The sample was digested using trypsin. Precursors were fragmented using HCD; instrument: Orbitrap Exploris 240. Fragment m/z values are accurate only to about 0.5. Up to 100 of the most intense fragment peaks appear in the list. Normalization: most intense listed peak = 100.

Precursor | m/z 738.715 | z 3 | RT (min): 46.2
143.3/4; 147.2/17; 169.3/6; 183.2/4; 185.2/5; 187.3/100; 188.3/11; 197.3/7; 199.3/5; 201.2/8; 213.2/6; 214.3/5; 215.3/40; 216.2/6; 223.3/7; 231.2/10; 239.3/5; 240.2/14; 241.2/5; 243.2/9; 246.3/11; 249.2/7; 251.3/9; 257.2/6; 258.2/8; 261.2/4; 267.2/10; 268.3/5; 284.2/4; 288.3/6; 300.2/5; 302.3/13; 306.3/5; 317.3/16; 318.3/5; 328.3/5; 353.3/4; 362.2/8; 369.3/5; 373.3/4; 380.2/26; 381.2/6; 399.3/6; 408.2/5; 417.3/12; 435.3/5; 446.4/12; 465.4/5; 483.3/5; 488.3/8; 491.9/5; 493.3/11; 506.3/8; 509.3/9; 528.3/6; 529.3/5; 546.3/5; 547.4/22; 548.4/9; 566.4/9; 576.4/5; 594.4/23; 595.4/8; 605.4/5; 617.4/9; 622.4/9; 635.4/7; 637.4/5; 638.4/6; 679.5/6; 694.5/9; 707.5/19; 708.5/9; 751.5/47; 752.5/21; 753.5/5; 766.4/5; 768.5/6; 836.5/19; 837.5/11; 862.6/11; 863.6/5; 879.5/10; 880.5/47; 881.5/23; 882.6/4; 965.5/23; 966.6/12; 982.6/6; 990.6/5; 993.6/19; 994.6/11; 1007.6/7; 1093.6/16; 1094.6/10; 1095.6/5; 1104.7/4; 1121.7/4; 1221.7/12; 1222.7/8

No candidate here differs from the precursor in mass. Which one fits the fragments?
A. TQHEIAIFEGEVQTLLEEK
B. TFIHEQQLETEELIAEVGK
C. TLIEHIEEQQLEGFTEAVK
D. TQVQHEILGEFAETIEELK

C. The number of matched b and y ions is 2 for A, 4 for B, 21 for C and 5 for D.

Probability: 99%
Assignments:
y1 +K: 147.2
y2 +V: 246.3
y3 +A: 317.3
y4 +E: 446.4
y6 +FT: 694.5
y7 +G: 751.5
y8 +E: 880.5
y9 +L: 993.6
y10 +Q: 1121.7
y15++: 879.5
b2 +TL: 215.3
b3 +I: 328.3
b5 +EH: 594.4
b6 +I: 707.5
b7 +E: 836.5
b8 +E: 965.5
b8++: 483.3
b9 +Q: 1093.6
b10 +Q: 1221.7
y8-H2O: 862.6
y9-H2O++: 488.3
y10-NH3: 1104.7
b2-H2O: 197.3
b5-H2O: 576.4
a2: 187.3
a5: 566.4
y5 or b9++: 547.4
b5 isotope: 595.4
b6 isotope: 708.5
y7 isotope: 752.5
b7 isotope: 837.5
y8 isotope: 881.5
b8 isotope: 966.6
y9 isotope: 994.6
b9 isotope: 1094.6
b10 isotope: 1222.7